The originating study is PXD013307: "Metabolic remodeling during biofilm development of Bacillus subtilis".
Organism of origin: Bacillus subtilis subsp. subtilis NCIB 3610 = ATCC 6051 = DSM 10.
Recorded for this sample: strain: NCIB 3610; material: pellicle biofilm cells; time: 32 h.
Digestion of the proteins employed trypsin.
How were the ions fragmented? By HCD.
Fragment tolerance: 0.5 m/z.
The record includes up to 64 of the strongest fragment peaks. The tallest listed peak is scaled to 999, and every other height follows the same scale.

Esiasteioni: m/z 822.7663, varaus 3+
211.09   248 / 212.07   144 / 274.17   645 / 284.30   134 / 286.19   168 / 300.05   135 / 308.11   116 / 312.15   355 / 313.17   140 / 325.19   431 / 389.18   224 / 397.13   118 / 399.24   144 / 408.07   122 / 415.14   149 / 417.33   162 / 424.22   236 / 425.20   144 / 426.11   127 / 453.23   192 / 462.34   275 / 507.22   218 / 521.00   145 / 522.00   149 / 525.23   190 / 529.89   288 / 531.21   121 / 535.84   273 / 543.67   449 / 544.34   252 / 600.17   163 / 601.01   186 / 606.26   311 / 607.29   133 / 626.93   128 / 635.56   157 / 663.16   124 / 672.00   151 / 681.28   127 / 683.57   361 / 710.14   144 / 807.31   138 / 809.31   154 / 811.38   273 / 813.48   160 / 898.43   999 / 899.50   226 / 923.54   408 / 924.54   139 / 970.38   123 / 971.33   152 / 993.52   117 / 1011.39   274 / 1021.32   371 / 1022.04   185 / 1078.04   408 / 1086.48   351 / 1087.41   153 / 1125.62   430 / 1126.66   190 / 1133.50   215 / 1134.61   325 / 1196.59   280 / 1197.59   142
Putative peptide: NPIVTVGQNYLAANLSQFFDVR - 0.99
Cleavages seen: 13 of 21; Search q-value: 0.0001; Source protein: Polyketide synthase PksJ (pksJ, P40806); Organism: Bacillus subtilis; Order not fixed by the main ion series: N1-I3, V6-G7, Q8-N9, L11-A12, Q17-F19, V21-R22
Annotation:
| m/z | ion |
|---|---|
| 274.17 | y2 |
| 308.11 | b3-NH3 |
| 325.19 | b3 |
| 389.18 | y3 |
| 424.22 | b4 |
| 525.23 | b5 |
| 606.26 | b6-H2O |
| 626.93 | b12-H2O++ |
| 681.28 | b7 |
| 811.38 | y6 |
| 898.43 | y7 |
| 899.50 | y7 isotope |
| 923.54 | b9 |
| 924.54 | b9 isotope |
| 971.33 | y17++ |
| 993.52 | y8-H2O |
| 1011.39 | y8 |
| 1022.04 | y18++ |
| 1086.48 | b10 |
| 1087.41 | b10 isotope |
| 1125.62 | y9 |
| 1126.66 | y9 isotope |
| 1196.59 | y10 |
| 1197.59 | y10 isotope |